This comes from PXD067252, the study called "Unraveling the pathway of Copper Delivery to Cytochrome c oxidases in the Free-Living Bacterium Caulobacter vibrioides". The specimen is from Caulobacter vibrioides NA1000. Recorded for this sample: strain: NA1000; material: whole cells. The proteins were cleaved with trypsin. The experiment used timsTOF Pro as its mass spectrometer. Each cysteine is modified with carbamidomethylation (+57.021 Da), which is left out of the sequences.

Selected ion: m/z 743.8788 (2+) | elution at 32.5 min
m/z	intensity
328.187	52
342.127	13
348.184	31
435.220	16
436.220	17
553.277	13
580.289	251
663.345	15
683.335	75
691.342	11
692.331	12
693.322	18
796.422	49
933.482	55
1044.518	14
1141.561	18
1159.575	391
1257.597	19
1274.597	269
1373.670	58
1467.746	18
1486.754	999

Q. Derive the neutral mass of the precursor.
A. In daltons, 1485.743, from (m/z − 1.00728) × 2.

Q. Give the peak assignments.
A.
- 348.184: y4
- 435.220: y5
- 683.335: y7
- 796.422: y8
- 933.482: y9
- 1159.575: y11
- 580.289: y11(2+)
- 1274.597: y12
- 1373.670: y13
- 328.187: b3
- 691.342: b6
- 1044.518: y10-18
- 1141.561: y11-18
- 663.345: a6
- 1486.754: prec
- 342.127: internal-DPE

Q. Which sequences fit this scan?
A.
1) LVDPEHLTFSSGGK, probability 99%

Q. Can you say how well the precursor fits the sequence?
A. The error is -2.2 ppm relative to the theoretical m/z of 743.8805.

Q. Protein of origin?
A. Methane oxygenase, PmoA family (CCNA_01600, A0A0H3C711), residues 202 to 215.

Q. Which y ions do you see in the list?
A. y4, y5, y7, y8, y9, y11, y12 and y13.